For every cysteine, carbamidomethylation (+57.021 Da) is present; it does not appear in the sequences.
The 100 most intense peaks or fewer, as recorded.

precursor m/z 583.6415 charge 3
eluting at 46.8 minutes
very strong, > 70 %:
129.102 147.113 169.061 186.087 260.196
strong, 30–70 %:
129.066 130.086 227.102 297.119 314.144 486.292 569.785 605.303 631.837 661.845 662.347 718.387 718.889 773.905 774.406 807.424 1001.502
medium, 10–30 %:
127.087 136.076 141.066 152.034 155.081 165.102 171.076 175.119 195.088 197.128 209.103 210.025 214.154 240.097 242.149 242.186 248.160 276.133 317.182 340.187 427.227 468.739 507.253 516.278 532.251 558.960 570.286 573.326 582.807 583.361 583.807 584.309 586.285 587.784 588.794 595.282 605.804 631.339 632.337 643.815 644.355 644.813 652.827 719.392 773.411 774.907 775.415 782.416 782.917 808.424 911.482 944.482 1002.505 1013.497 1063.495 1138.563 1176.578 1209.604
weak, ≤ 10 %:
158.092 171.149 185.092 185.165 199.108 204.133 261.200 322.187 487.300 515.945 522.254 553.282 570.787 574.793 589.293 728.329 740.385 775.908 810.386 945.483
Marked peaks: 147.113 (y1); 260.196 (y2); 486.292 (y4); 573.326 (y5); 644.355 (y6); 807.424 (y7); 944.482 (y8); 1001.502 (y9); 1138.563 (y10); 569.785 (y10^2); 1209.604 (y11); 605.303 (y11^2); 661.845 (y12^2); 718.387 (y13^2); 782.416 (y14^2); 186.087 (b2); 314.144 (b3); 427.227 (b4); 553.282 (b10^2); 1176.578 (b11); 588.794 (b11^2); 129.102 (y1-H2O); 130.086 (y1-NH3); 242.186 (y2-H2O); 773.411 (y14-H2O^2); 773.905 (y14-NH3^2); 169.061 (b2-NH3); 297.119 (b3-NH3); 158.092 (a2); 185.092 (internal-SP); 195.088 (internal-HG); 199.108 (internal-PE-CO); 209.103 (internal-AH); 214.154 (internal-QL-CO); 227.102 (internal-PE); 242.149 (internal-QL); 322.187 (internal-LAH); 340.187 (internal-PEI); 136.076 (imm Y); 261.200 (y2 isotope); 487.300 (y4 isotope); 570.286 (y10^2 isotope); 570.787 (y10^2 2nd isotope); 589.293 (b11^2 isotope); 605.804 (y11^2 isotope); 662.347 (y12^2 isotope); 718.889 (y13^2 isotope); 719.392 (y13^2 2nd isotope); 774.406 (y14-NH3^2 isotope); 774.907 (y14-NH3^2 2nd isotope); 775.415 (y14-NH3^2 3rd isotope); 782.917 (y14^2 isotope); 808.424 (y7 isotope); 945.483 (y8 isotope); 1002.505 (y9 isotope)
Best candidate: GQQLLAHGHYASPEIK [99%]
Chemical formula: C78H121N23O23; Monoisotopic mass: 1747.9006 Da; Mass error: +1.2 ppm; Explained intensity: 68%; Bond coverage: 13 of 15; Protein match: Spectrin alpha chain, non-erythrocytic 1 (SPTAN1, Q13813); Location: 1402-1417; Organism: Homo sapiens; Residues the ladder does not order: G1-Q2, P13-E14

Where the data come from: Species of origin: Homo sapiens. Recorded for this sample: material: lung tissue; clinical group: adjacent non-malignant lung tissue; method: nanoLC-MS/MS, Q Exactive Plus, data-dependent, label-free. Fragmentation = HCD.